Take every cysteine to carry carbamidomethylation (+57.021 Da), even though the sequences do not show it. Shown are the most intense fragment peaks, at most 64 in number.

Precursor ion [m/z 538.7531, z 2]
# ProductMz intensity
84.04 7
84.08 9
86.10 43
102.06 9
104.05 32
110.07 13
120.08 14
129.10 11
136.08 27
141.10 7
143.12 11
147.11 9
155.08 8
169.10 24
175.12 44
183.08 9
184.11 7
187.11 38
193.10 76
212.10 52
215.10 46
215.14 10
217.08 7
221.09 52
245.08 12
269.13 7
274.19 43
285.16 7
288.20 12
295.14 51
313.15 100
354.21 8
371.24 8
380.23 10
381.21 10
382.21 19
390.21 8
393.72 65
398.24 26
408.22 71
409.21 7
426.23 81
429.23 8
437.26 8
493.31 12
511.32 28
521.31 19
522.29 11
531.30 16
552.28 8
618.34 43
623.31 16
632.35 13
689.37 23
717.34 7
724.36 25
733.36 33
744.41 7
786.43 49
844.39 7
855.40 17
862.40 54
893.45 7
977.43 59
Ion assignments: y1 +R = 175.12; y2 +L = 288.20; y4 +GW = 531.30; y5 +S = 618.34; y6 +D = 733.36; y7 +E = 862.40; y8 +D = 977.43; b2 +VD = 215.10; y7-H2O = 844.39; a2 = 187.11; Imm-E-H2O = 84.04; Imm-L/I = 86.10; Imm-E = 102.06
Peptide candidates:
1. VDEDSGWLR | 99%
Formula: C46H69N13O17 | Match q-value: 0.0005 | From protein: Plasmid partitioning protein RepB (repB, A0ABX6ENK9) | Position in protein: 291-299 | Measured neutral mass: 1075.492 Da

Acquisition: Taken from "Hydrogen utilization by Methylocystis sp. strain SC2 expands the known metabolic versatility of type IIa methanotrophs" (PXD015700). This one is from Methylocystis hydrogenophila. Experimental condition: strain: SC2; material: cells. Protein cleavage by trypsin. Data acquired on Q Exactive.